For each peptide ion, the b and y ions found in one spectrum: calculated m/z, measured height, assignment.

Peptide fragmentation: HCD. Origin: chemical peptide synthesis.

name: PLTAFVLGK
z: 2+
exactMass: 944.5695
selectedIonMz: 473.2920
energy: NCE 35
mz         intensity  Ion
147.113    54         y_1
204.134    30         y_2
211.144    100        b_2
312.192    15         b_3
317.218    45         y_3
416.287    10         y_4
530.297    13         b_5
563.355    10         y_5
634.392    24         y_6
735.440    74         y_7
$$$$

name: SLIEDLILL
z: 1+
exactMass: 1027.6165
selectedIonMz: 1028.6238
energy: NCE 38
mz         intensity  Ion
201.123    100        b_2
245.186    13         y_2
314.207    38         b_3
443.250    22         b_4
558.277    45         b_5
671.361    8          b_6
$$$$

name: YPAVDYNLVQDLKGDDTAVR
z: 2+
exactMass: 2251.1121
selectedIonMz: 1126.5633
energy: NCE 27
mz         intensity  Ion
175.119    51         y_1
261.123    33         b_2
332.160    36         b_3
431.229    50         b_4
446.272    83         y_4
546.256    77         b_5
561.299    62         y_5
733.348    100        y_7
853.939    51         y_15(2+)
861.442    47         y_8
911.453    28         y_16(2+)
936.446    23         b_8
960.987    43         y_17(2+)
974.527    94         y_9
996.505    49         y_18(2+)
1035.515   49         b_9
1045.032   75         y_19(2+)
1089.553   61         y_10
1217.612   87         y_11
1278.600   27         b_11
1316.680   81         y_12
1429.765   18         y_13
1519.779   38         b_13
1543.807   27         y_14
1576.801   38         b_14
1821.898   37         y_16
$$$$

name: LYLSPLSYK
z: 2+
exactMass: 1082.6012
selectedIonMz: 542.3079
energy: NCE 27
mz         intensity  Ion
147.113    1          y_1
277.155    42         b_2
304.176    1          y_5(2+)
310.176    2          y_2
390.239    5          b_3
397.208    3          y_3
404.234    1          y_7(2+)
477.271    3          b_4
485.766    2          y_8(2+)
510.292    1          y_4
607.345    19         y_5
694.377    36         y_6
807.461    100        y_7
937.503    1          b_8
970.524    19         y_8
$$$$

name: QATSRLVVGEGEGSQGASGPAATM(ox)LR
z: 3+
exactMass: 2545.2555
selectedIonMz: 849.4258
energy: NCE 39
mz         intensity  Ion
175.119    100        y_1
200.103    36         b_2
288.203    49         y_2
301.151    12         b_3
329.188    7          b_6(2+)
378.722    5          b_7(2+)
388.210    61         y_7(2+)
416.721    5          y_8(2+)
435.238    19         y_3
536.286    67         y_4
544.284    54         b_5
607.323    72         y_5
657.368    40         b_6
678.360    56         y_6
756.436    99         b_7
775.413    84         y_7
778.887    7          b_16(2+)
832.435    76         y_8
912.526    32         b_9
919.467    83         y_9
990.504    21         y_10
1041.569   65         b_10
1047.525   60         y_11
1098.590   31         b_11
1175.584   8          y_12
1209.606   9          y_25(2+)
1227.633   40         b_12
1284.654   20         b_13
1371.686   22         b_14
1499.745   6          b_15
$$$$